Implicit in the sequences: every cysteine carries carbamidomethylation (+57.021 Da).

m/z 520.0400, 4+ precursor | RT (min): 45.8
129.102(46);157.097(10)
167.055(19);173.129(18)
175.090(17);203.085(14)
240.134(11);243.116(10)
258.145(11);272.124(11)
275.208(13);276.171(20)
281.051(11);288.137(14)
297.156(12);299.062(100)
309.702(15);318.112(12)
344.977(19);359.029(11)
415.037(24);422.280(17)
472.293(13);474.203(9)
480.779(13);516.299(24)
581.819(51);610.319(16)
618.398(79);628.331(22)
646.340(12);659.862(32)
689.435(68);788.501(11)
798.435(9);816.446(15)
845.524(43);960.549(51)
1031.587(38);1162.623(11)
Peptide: EKTVTSLGVMADGVAPVFKK, very strong
Molecular formula: C93H157N23O28S; Calculated mass: 2076.1289 Da; Error: +1.0 ppm; Matched intensity: 74%; Backbone bonds with an ion: 13 of 19; Residues whose order the peaks leave open: E1-K2, T3-S6, P16-V17
Peak identities:
m/z 275.208: y2
m/z 422.280: y3
m/z 618.398: y5
m/z 309.702: y5++
m/z 689.435: y6
m/z 788.501: y7
m/z 845.524: y8
m/z 960.549: y9
m/z 480.779: y9++
m/z 1031.587: y10
m/z 516.299: y10++
m/z 1162.623: y11
m/z 581.819: y11++
m/z 659.862: y13++
m/z 258.145: b2
m/z 646.340: b6
m/z 816.446: b8
m/z 129.102: y1-H2O
m/z 240.134: b2-H2O
m/z 628.331: b6-H2O
m/z 798.435: b8-H2O
m/z 157.097: internal GV
m/z 175.090: internal MA-CO
m/z 203.085: internal MA
m/z 272.124: internal DGV
m/z 276.171: internal FK
m/z 288.137: internal GVM
m/z 318.112: internal MAD
m/z 472.293: internal PVFK

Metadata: Taxon: Homo sapiens. The protein sample was treated with trypsin for digestion. Fragmentation type: HCD.